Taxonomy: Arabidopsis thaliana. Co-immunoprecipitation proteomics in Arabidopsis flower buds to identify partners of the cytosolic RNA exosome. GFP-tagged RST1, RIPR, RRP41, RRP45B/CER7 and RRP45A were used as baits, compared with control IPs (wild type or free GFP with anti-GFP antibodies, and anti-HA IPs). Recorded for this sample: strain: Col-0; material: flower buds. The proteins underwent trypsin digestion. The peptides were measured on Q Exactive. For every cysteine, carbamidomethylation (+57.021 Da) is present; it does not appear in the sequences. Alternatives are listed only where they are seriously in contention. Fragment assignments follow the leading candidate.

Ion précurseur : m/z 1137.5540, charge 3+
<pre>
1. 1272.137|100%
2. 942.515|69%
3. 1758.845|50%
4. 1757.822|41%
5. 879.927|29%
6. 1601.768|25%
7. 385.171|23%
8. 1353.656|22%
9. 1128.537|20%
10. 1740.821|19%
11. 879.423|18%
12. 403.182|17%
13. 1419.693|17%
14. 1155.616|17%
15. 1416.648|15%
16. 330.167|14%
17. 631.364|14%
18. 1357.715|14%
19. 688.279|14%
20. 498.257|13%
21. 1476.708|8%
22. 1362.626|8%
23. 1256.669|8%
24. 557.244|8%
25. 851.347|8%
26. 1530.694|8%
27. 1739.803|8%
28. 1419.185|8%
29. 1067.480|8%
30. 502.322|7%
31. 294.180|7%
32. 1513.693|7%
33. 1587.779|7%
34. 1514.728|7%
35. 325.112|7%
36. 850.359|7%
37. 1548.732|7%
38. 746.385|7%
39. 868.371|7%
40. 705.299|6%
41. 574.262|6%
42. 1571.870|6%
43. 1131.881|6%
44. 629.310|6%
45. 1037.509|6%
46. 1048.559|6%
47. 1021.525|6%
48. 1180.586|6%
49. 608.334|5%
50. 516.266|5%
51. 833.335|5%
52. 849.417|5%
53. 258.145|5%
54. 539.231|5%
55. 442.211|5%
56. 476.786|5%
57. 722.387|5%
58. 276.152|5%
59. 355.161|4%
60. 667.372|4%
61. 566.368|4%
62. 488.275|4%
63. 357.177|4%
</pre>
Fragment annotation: 276.152 y2 +EK | 502.322 y4 +LI | 631.364 y5 +E | 746.385 y6 +D | 942.515 y8 +PV | 1155.616 y11 +GGV | 1256.669 y12 +T | 1357.715 y13 +T | 1587.779 y15 +DD | 1272.137 y24++ | 1353.656 y25++ +Y | 1419.185 y26++ +M | 574.262 b6 | 705.299 b7 +M | 868.371 b8 +Y | 258.145 y2-H2O | 849.417 y16-H2O++ | 442.211 b5-H2O | 557.244 b6-NH3 | 688.279 b7-NH3 | 850.359 b8-H2O | 851.347 b8-NH3 | 1131.881 p-NH3+++ | 357.177 int. LEN | 1419.693 y26++ iso1
Rank 1: LGMGTNMYPSSSLLENKDDTTGGVPVDELIEK
Confidence: 90%
Precursor error: +3.9 ppm | Intensity explained: 46% | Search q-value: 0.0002 | Order not fixed by the main ion series: L1-N6, P9-K17, G22-V24, P25-V26, E31-K32
Probably co-isolated: SVSELPIM(ox)HQDWLNGKEFK (2+, m/z 1137.56): 294.180 y2 | 403.182 b4 | 516.266 b5 | 608.334 y5 | 1758.845 y14